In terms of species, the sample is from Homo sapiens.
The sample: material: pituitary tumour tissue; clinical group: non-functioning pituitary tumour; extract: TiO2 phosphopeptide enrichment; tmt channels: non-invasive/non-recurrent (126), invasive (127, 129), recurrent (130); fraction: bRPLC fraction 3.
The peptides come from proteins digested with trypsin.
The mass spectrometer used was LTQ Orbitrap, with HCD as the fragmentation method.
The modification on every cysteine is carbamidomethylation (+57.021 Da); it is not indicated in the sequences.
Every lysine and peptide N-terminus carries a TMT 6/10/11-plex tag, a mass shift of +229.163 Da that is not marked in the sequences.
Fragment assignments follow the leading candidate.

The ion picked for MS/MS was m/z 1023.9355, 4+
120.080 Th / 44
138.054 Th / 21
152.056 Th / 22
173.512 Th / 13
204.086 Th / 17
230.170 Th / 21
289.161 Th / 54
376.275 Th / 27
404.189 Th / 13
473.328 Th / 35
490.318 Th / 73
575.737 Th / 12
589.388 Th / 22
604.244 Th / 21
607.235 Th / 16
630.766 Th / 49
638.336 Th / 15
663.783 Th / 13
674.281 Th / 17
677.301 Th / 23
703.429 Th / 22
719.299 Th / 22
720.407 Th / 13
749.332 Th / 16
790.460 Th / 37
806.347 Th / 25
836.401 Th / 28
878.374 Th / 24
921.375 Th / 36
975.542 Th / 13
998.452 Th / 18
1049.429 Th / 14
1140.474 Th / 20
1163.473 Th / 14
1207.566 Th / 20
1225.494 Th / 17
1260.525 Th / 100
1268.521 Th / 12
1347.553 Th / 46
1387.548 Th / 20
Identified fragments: {"imm F": 120.080, "cleaved tag": 230.170, "y1": 376.275, "y2": 490.318, "y3": 589.388, "y4": 703.429, "b4": 749.332, "y5": 790.460, "b5": 878.374, "y7": 975.542, "b7": 1140.474, "b8": 1268.521}
Candidate: M[Oxidation]QEDEFDQGNQEQEDNSNAEM[Oxidation]EEENASNVNK - very likely
Modifications: oxidation on M1 and oxidation on M21
Theoretical neutral mass: 4091.7122 Da
Error: +0.2 ppm
Matched intensity: 32%
Bonds covered: 10 of 30
Source protein: SPARC-like protein 1 (SPARCL1, Q14515)
Protein positions: 256-286
Species: Homo sapiens